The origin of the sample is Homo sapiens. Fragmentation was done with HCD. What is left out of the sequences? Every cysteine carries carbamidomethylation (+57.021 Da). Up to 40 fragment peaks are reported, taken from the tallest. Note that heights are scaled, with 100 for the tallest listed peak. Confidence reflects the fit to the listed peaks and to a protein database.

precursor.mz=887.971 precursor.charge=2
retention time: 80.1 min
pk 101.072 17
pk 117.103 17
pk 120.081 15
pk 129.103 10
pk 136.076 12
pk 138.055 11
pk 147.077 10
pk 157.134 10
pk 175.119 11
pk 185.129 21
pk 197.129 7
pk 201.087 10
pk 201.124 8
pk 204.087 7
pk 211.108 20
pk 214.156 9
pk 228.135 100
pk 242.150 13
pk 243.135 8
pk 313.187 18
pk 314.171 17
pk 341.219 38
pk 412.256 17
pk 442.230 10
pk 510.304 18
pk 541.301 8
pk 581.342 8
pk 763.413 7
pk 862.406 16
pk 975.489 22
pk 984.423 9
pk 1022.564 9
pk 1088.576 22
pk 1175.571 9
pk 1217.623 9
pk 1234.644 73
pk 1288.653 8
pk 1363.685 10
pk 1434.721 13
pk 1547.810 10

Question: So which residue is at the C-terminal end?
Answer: Glutamine (Q)

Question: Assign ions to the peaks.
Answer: {"y1 +Q": 147.08, "y4 +HLI": 510.30, "y5 +A": 581.34, "y9": 1022.56, "y11 +PD": 1234.64, "y12 +E": 1363.69, "y13 +A": 1434.72, "y14 +L": 1547.81, "b2 +VQ": 228.14, "b3 +L": 341.22, "b4 +A": 412.26, "b5 +E": 541.30, "y2-H2O": 242.15, "y2-NH3": 243.14, "y7-NH3": 763.41, "y11-NH3": 1217.62, "b2-NH3": 211.11, "int LA-CO": 157.13, "int LA": 185.13, "int AE": 201.09, "int QLA": 313.19, "int LAE": 314.17, "int QLAE": 442.23, "imm(Q)": 101.07}

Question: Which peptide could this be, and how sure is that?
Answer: VQLAEPDLEQAAHLIQ - almost certain, 99%

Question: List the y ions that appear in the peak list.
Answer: y1, y4, y5, y9, y11, y12, y13 and y14.

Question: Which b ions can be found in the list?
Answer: b2, b3, b4 and b5.

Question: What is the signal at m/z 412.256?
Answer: The peak at m/z 412.256 is b4: the first 4 residues (VQLA), charge 1+.